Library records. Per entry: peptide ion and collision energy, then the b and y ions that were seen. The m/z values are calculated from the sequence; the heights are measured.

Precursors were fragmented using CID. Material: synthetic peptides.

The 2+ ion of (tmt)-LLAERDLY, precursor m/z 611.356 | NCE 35
295.165  1% <y2>,
343.254  15% <b1>,
406.763  13% <b5(2+)>,
456.338  13% <b2>,
464.277  100% <b6(2+)>,
520.819  21% <b7(2+)>,
527.375  13% <b3>,
566.293  15% <y4>,
656.418  23% <b4>,
695.336  4% <y5>,
766.373  12% <y6>,
879.457  26% <y7>,
1040.630  1% <b7>

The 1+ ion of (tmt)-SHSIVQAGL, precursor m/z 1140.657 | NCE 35
454.261  11% <b2>,
541.293  25% <b3>,
654.377  52% <b4>,
753.446  73% <b5>,
824.462  9% <y8>,
881.504  99% <b6>,
952.541  100% <b7>,
1009.563  40% <b8>

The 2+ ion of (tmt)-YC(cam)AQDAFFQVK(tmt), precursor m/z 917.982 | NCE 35
376.276  33% <y1>,
393.234  10% <b1>,
475.344  17% <y2>,
553.264  13% <b2>,
603.403  18% <y3>,
624.301  10% <b3>,
641.853  1% <y9(2+)>,
750.471  21% <y4>,
752.360  18% <b4>,
867.387  100% <b5>,
897.540  16% <y5>,
938.424  19% <b6>,
968.577  81% <y6>,
1083.604  16% <y7>,
1085.492  28% <b7>,
1211.662  9% <y8>,
1232.561  16% <b8>,
1282.699  14% <y9>,
1360.619  21% <b9>,
1442.730  16% <y10>,
1459.688  25% <b10>

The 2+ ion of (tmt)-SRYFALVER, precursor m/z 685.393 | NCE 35
304.162  3% <y2>,
317.202  2% <b1>,
392.221  1% <b4(2+)>,
403.230  4% <y3>,
427.740  3% <b5(2+)>,
473.303  12% <b2>,
484.282  13% <b6(2+)>,
516.314  6% <y4>,
527.296  3% <y8(2+)>,
533.816  24% <b7(2+)>,
587.351  6% <y5>,
598.337  42% <b8(2+)>,
636.367  11% <b3>,
734.420  9% <y6>,
783.435  3% <b4>,
854.472  6% <b5>,
897.483  27% <y7>,
967.556  12% <b6>,
1053.584  2% <y8>,
1066.625  15% <b7>,
1195.667  100% <b8>

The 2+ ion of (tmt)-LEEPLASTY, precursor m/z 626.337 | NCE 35
182.081  5% <y1>,
283.129  41% <y2>,
370.161  36% <y3>,
441.198  14% <y4>,
601.339  27% <b3>,
651.335  27% <y6>,
811.476  36% <b5>,
882.513  100% <b6>,
969.545  86% <b7>,
1070.593  14% <b8>

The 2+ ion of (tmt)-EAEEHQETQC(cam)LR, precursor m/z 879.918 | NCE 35
359.213  27% <b1>,
448.234  6% <y3>,
477.230  6% <b6(2+)>,
536.254  4% <y8(2+)>,
541.751  15% <b7(2+)>,
559.292  54% <b3>,
576.292  23% <y4>,
592.275  12% <b8(2+)>,
656.304  25% <b9(2+)>,
665.296  4% <y10(2+)>,
677.340  56% <y5>,
688.335  60% <b4>,
700.815  12% <y11(2+)>,
792.862  12% <b11(2+)>,
806.383  44% <y6>,
825.394  100% <b5>,
934.441  31% <y7>,
953.453  35% <b6>,
1071.500  96% <y8>,
1082.495  31% <b7>,
1183.543  12% <b8>,
1200.543  40% <y9>,
1311.601  21% <b9>,
1329.585  29% <y10>,
1400.622  44% <y11>,
1584.716  31% <b11>

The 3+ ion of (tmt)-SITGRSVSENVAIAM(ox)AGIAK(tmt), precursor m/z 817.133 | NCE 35
376.276  38% <y1>,
447.313  62% <y2>,
560.397  23% <y3>,
573.819  15% <b9(2+)>,
617.418  77% <y4>,
630.841  15% <b10(2+)>,
680.375  15% <b11(2+)>,
688.456  46% <y5>,
715.894  46% <b12(2+)>,
716.905  46% <y12(2+)>,
744.457  8% <b5>,
760.421  23% <y13(2+)>,
772.436  100% <b13(2+)>,
831.489  15% <b6>,
835.491  15% <y6>,
881.472  69% <b15(2+)>,
906.528  31% <y7>,
916.991  38% <b16(2+)>,
930.557  8% <b7>,
945.501  31% <b17(2+)>,
1002.043  54% <b18(2+)>,
1019.612  15% <y8>,
1037.562  38% <b19(2+)>,
1090.649  8% <y9>,
1146.632  46% <b9>

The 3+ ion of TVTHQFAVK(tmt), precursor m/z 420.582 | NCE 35
201.123  15% <b2>,
238.176  19% <y2(2+)>,
273.694  2% <y3(2+)>,
347.228  3% <y4(2+)>,
357.682  6% <b6(2+)>,
376.276  89% <y1>,
393.201  57% <b7(2+)>,
439.230  3% <b4>,
442.735  17% <b8(2+)>,
475.344  53% <y2>,
479.787  4% <y6(2+)>,
530.311  100% <y7(2+)>,
546.381  8% <y3>,
567.289  18% <b5>,
579.845  3% <y8(2+)>,
693.450  1% <y4>,
714.357  4% <b6>,
785.394  16% <b7>,
821.508  1% <y5>

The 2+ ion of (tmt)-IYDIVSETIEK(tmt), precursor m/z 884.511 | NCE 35
343.254  14% <b1>,
376.276  21% <y1>,
505.318  19% <y2>,
506.318  12% <b2>,
618.402  9% <y3>,
621.345  100% <b3>,
719.450  51% <y4>,
734.429  33% <b4>,
833.497  37% <b5>,
848.493  12% <y5>,
920.529  9% <b6>,
935.525  47% <y6>,
1034.593  40% <y7>,
1049.572  14% <b7>,
1147.677  65% <y8>,
1150.619  9% <b8>,
1262.704  14% <y9>,
1263.703  12% <b9>,
1392.746  12% <b10>,
1425.767  28% <y10>

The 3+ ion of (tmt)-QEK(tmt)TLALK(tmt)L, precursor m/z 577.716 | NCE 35
358.229  12% <b1>,
422.768  31% <b3(2+)>,
473.292  42% <b4(2+)>,
487.271  27% <b2>,
489.360  42% <y2>,
529.834  73% <b5(2+)>,
565.353  69% <b6(2+)>,
602.444  38% <y3>,
621.895  46% <b7(2+)>,
622.939  54% <y7(2+)>,
673.481  73% <y4>,
687.460  23% <y8(2+)>,
786.565  100% <y5>,
887.613  12% <y6>,
1129.698  8% <b6>

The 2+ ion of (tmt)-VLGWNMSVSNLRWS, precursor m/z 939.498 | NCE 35
329.239  4% <b1>,
442.323  4% <b2>,
474.749  10% <y8(2+)>,
499.344  4% <b3>,
675.357  1% <y5>,
685.423  3% <b4>,
718.841  2% <y12(2+)>,
762.389  4% <y6>,
793.937  20% <b12(2+)>,
799.466  8% <b5>,
861.458  2% <y7>,
886.977  100% <b13(2+)>,
948.490  11% <y8>,
1017.539  3% <b7>,
1079.530  3% <y9>,
1116.607  3% <b8>,
1193.573  5% <y10>,
1203.639  2% <b9>,
1317.682  2% <b10>,
1379.652  3% <y11>,
1430.766  2% <b11>,
1436.674  10% <y12>,
1549.758  10% <y13>

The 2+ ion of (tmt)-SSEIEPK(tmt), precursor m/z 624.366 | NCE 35
317.202  6% <b1>,
376.276  14% <y1>,
404.234  6% <b2>,
422.753  1% <y5(2+)>,
473.328  100% <y2>,
533.277  35% <b3>,
602.371  19% <y3>,
646.361  18% <b4>,
715.455  21% <y4>,
775.404  83% <b5>,
844.498  5% <y5>,
872.456  3% <b6>,
931.530  13% <y6>

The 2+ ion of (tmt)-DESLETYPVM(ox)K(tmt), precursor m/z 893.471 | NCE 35
345.197  67% <b1>,
376.276  33% <y1>,
474.240  33% <b2>,
561.272  33% <b3>,
656.855  100% <y9(2+)>,
674.356  33% <b4>,
719.432  83% <y4>,
721.376  33% <y10(2+)>,
803.398  83% <b5>,
904.446  33% <b6>,
983.543  17% <y6>,
1067.509  67% <b7>

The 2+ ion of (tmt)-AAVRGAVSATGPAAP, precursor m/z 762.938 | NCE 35
557.333  1% <b10(2+)>,
585.843  4% <b11(2+)>,
634.370  3% <b12(2+)>,
669.888  48% <b13(2+)>,
705.407  100% <b14(2+)>,
854.541  2% <b7>,
1012.610  2% <b9>,
1113.658  2% <b10>,
1170.679  3% <b11>